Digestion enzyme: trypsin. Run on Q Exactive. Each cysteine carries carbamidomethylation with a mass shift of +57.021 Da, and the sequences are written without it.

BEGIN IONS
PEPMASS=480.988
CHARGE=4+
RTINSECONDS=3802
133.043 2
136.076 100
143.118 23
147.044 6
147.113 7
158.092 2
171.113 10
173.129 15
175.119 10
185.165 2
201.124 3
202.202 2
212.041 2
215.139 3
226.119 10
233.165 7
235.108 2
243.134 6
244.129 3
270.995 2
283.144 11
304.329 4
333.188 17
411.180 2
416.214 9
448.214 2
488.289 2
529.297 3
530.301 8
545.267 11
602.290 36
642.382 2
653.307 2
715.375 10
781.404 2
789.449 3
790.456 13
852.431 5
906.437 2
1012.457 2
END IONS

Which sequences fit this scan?
YFDKLEICHLGPDSAR, probability 99%

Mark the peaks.
ion	m/z
imm. C(cam)	133.04
imm. Y	136.08
internal LG-CO	143.12
y1-NH3	158.09
internal LG	171.11
y1	175.12
internal LE-CO	215.14
internal LE	243.13
internal DK	244.13
a2	283.14
y3	333.19
internal ICH	411.18
y4	448.21
y5	545.27
y6	602.29
y7	715.38
y8	852.43
y9	1012.46

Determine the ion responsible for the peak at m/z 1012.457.
m/z 1012.457: y9, the last 9 residues (CHLGPDSAR), charge 1+.

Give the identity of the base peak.
The m/z 136.076 peak is imm. Y, meaning the immonium ion of tyrosine.

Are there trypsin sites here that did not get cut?
1 found, after K4.